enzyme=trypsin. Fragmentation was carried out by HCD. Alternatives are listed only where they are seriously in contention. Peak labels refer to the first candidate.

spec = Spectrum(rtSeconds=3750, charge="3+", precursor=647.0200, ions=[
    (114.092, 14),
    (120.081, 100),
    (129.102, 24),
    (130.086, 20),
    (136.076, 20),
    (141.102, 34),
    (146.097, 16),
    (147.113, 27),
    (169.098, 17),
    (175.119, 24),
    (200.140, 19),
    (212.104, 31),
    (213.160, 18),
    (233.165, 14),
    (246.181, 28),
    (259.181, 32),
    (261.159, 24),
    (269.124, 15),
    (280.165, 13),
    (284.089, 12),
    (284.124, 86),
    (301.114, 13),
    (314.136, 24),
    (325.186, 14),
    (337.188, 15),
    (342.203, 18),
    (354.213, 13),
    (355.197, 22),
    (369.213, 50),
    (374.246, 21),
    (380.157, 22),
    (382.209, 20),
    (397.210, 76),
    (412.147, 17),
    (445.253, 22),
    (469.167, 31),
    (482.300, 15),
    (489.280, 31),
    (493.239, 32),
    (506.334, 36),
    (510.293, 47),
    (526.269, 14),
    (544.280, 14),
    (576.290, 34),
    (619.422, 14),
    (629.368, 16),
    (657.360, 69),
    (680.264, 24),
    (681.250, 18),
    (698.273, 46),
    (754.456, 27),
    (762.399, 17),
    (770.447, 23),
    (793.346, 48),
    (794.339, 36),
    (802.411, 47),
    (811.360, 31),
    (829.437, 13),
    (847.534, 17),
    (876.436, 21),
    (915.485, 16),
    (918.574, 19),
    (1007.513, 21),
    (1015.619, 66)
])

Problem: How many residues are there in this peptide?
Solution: Length: 18 residues.

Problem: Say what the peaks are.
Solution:
* 120.081 = immonium F
* 129.102 = y1-H2O
* 130.086 = y1-NH3
* 147.113 = y1
* 246.181 = y2
* 269.124 = int. GPN
* 284.089 = b3-H2O
* 284.124 = int. PAD
* 301.114 = int. GDQ
* 325.186 = int. PNI
* 342.203 = int. DII
* 374.246 = int. IIF
* 382.209 = int. GPNI
* 397.210 = int. IPAD
* 412.147 = b4-H2O
* 469.167 = b5-H2O
* 506.334 = y4
* 510.293 = int. PADII
* 619.422 = y5
* 657.360 = int. PADIIF
* 680.264 = b7-H2O
* 681.250 = b7-NH3
* 698.273 = b7
* 793.346 = b8-H2O
* 794.339 = b8-NH3
* 811.360 = b8
* 847.534 = y7
* 918.574 = y8
* 1015.619 = y9

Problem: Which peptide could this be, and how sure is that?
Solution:
1. EGDQGPNIIPADIIFIVK (0.99)